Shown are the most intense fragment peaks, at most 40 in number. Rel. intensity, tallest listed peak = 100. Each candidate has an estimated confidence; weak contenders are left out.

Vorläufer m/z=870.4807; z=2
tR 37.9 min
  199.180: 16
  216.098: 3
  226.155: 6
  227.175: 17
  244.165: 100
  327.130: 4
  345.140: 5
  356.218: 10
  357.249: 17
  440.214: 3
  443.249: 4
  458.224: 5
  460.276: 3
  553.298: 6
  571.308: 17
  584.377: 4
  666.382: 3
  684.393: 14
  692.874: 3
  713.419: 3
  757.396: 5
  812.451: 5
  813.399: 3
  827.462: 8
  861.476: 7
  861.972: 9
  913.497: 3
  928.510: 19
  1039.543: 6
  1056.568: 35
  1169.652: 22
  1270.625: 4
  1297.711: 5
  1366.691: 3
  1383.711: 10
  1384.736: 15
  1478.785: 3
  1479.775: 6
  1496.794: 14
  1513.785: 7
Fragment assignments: y2 at 244.165, y3 at 357.249, y5 at 584.377, y6 at 713.419, y7 at 827.462, y8 at 928.510, y9 at 1056.568, y10 at 1169.652, y11 at 1297.711, y12 at 1384.736, y12^2 at 692.874, y13 at 1513.785, y13^2 at 757.396, b2 at 227.175, b3 at 356.218, b4 at 443.249, b5 at 571.308, b6 at 684.393, b7 at 812.451, b8 at 913.497, b11 at 1270.625, b12 at 1383.711, b13 at 1496.794, y2-H2O at 226.155, y9-NH3 at 1039.543, b5-H2O at 553.298, b6-H2O at 666.382, b12-NH3 at 1366.691, b13-H2O at 1478.785, b13-NH3 at 1479.775, a2 at 199.180, precursor-H2O^2 at 861.476, precursor-NH3^2 at 861.972, int(SQ) at 216.098, int(ESQ-H2O) at 327.130, int(ESQ) at 345.140, int(IESQ) at 458.224
Suggested sequence: LIESQIQTNENLIPK (confidence 99%)
Precursor mass error: +0.2 ppm
Backbone bonds with an ion: 12 of 14
Neutral mass: 1738.947 Da
Residues whose order the peaks leave open: P14-K15

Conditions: Sample conditions: run type: standard. For these spectra the fragmentation method was HCD. Source: synthetic peptides.